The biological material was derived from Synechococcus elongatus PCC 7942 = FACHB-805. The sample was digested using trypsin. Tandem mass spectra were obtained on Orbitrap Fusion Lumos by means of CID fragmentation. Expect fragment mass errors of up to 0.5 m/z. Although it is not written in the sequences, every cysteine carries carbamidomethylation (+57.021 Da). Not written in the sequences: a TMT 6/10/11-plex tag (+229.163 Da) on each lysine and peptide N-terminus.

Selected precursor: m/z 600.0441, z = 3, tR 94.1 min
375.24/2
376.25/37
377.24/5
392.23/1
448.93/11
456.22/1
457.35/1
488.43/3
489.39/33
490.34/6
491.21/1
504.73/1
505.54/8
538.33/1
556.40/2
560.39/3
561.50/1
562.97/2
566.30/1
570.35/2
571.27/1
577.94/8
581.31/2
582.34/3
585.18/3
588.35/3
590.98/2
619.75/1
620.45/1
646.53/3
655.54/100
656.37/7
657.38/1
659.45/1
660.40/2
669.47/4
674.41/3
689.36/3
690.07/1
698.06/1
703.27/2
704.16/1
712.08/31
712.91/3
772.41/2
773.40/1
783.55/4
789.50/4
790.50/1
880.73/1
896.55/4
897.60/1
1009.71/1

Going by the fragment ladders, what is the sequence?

Since the precursor at m/z 600.0441 has charge 3+, its neutral mass is 1797.110 Da.

y-ion series, C-terminus onward, starting at 19.018 (water plus a proton):
y1 376.25: +357.23 = K(+229.16)
y2 489.39: +113.14 = L/I
y3 560.39: +71.00 = A
y4 674.41: +114.02 = N
y5 789.50: +115.09 = D
Whole peptide (MH+) minus the last y ion: 1008.62 = an unread stretch

b-ion series, N-terminus onward, starting at 1.007 (a proton):
b ion 570.35: +569.34 = an unread stretch
b ion 669.47: +99.12 = V
b ion 783.55: +114.08 = N
b ion 896.55: +113.00 = L/I

Between the cleavages of b 896.55 and y 789.50, by the precursor mass: 113.08 = L/I

Sequence with mass gaps: [gap 569.34]VNLLDNALK. Any L could be I.

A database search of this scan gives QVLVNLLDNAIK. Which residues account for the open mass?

569.34: [+229.1629]-QVL, 569.374 by calculation
Whole peptide: calculated 1797.113 Da, measured 1797.110.

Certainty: 99%
Annotation: y1 376.25 | y1 iso1 377.24 | b6++ 448.93 | y2 489.39 | y2 iso1 490.34 | b7++ 505.54 | y3 560.39 | y3 iso1 561.50 | b8++ 562.97 | b3 570.35 | b3 iso1 571.27 | b10-H2O++ 646.53 | b10++ 655.54 | b4 669.47 | y4 674.41 | b11++ 712.08 | y5-NH3 772.41 | y5-NH3 iso1 773.40 | b5 783.55 | y5 789.50 | y5 iso1 790.50 | b6 896.55 | b6 iso1 897.60